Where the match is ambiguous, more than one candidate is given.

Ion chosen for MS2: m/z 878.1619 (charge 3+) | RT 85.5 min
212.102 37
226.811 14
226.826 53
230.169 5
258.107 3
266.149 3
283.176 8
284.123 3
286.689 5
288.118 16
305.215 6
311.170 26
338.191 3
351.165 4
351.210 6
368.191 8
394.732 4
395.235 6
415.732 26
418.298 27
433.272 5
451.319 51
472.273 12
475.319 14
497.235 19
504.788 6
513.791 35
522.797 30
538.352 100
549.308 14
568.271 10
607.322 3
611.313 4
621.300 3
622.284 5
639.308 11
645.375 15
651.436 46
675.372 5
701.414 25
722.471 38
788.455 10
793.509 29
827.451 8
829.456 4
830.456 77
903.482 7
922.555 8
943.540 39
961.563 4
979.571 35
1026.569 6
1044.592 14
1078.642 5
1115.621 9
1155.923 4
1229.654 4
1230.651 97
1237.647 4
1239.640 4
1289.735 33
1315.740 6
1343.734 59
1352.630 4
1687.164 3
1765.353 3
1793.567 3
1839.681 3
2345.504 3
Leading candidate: (tmtpro)-LGPEEITADIPNVGEAALSK(tmtpro) (0.99)
Mods: a TMTpro tag on the N-terminus and a TMTpro tag on K20
Formula: C104[13C]14H196N24[15N]4O38
Precursor error: +0.8 ppm
Matched intensity: 72%
Backbone bonds with an ion: 17 of 19
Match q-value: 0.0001
Observed mass: 2631.464 Da
Residues whose order the peaks leave open: P3-E4, P11-N12
Ions assigned:
451.319 → y1
538.352 → y2
651.436 → y3
722.471 → y4
793.509 → y5
922.555 → y6
979.571 → y7
1078.642 → y8
1289.735 → y10
645.375 → y10++
418.298 → b1
475.319 → b2
701.414 → b4
830.456 → b5
943.540 → b6
1044.592 → b7
1115.621 → b8
1230.651 → b9
1343.734 → b10
961.563 → y7-H2O
1026.569 → b7-H2O
1315.740 → a10
212.102 → int. PN
258.107 → int. GEA
284.123 → int. GPE
288.118 → int. TAD
311.170 → int. PNV
368.191 → int. PNVG
497.235 → int. PNVGE
568.271 → int. PNVGEA
305.215 → tag ion

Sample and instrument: The digest was prepared with trypsin. Run on Orbitrap Fusion Lumos.